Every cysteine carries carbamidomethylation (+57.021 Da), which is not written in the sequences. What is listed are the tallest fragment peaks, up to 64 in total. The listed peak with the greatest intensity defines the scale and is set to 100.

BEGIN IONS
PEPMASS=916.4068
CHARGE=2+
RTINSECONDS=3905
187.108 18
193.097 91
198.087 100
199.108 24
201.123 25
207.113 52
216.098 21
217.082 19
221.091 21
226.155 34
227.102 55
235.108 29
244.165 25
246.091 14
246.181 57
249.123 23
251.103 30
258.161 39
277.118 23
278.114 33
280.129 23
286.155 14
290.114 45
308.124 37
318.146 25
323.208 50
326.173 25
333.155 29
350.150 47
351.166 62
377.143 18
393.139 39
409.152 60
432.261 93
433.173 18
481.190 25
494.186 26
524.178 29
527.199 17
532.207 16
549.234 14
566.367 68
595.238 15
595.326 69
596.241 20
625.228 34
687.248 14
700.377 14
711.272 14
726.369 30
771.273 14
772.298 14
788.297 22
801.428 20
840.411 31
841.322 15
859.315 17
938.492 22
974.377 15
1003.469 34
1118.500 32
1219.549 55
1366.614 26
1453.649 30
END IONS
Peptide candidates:
1. ASGYSFTDYNMYWVK (prob. 99%)
Molecular formula: C86H114N18O25S
Calculated mass: 1830.7923 Da
Error: +3.7 ppm
Matched intensity: 41%
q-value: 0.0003
Order not fixed by the main ion series: A1-G3, V14-K15
Peaks accounted for: y2+ at 246.18, y3+ at 432.26, y4+ at 595.33, y5+ at 726.37, y6+ at 840.41, y7+ at 1003.47, y8+ at 1118.50, y9+ at 1219.55, y10+ at 1366.61, y11+ at 1453.65, b3+ at 216.10, b3-H2O+ at 198.09, SGY-H2O internal at 290.11, SGY internal at 308.12, DYN internal at 393.14, YNM internal at 409.15, MYW internal at 481.19, TDYN internal at 494.19, DYNM internal at 524.18, NMYW internal at 595.24

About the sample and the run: Enzyme: trypsin. Mass spectrometer: Q Exactive. Fragmentation method: HCD.